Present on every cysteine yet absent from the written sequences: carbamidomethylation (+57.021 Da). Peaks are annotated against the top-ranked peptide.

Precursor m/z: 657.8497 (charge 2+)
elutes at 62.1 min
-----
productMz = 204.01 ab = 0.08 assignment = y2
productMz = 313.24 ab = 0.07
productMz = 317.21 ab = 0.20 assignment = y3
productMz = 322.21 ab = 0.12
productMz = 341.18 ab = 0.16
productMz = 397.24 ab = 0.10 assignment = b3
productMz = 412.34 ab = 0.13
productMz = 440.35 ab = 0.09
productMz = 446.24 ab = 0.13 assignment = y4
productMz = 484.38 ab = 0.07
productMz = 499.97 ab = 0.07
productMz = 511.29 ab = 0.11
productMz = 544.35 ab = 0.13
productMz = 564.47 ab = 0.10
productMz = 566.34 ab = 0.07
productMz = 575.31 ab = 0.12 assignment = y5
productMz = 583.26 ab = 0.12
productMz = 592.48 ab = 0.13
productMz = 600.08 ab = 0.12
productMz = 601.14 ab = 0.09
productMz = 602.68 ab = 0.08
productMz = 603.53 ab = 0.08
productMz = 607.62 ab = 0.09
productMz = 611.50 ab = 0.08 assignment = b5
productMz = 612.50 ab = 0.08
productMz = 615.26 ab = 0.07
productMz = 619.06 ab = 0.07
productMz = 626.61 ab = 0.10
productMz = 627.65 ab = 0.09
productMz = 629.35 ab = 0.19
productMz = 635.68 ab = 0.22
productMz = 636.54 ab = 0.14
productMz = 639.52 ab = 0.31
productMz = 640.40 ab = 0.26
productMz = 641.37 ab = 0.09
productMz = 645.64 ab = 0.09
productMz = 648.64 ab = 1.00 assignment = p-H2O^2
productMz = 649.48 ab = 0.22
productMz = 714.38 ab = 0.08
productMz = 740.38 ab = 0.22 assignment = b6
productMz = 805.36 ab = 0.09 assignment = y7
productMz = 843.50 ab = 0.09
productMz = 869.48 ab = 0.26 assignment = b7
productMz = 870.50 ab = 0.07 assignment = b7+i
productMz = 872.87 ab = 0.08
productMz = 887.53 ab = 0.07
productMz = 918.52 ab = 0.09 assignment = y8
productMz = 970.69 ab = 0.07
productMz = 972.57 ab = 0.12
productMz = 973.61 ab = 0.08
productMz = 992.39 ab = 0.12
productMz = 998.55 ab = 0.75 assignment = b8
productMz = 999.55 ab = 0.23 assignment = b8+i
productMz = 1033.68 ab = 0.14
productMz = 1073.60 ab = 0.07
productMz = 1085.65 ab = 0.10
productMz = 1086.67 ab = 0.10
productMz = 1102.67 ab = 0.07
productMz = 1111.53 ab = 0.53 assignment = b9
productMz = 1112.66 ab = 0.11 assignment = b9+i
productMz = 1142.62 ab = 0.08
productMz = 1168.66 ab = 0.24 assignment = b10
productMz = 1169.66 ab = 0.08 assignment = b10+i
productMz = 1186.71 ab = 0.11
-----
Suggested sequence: [Delta:H(2)C(2)]-VRDLTEEELGK
Estimated confidence: leaning
Other possibilities: -
Observed mass: 1313.685 Da

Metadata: Source species: Bacillus subtilis subsp. subtilis str. 168. The sample: strain: 168 trp+; material: cells; extract: trypsin digest; method: LTQ Orbitrap Elite, CID. Proteins were digested with trypsin. The data were collected using CID fragmentation. MS2 resolution: low (0.5 m/z tolerance).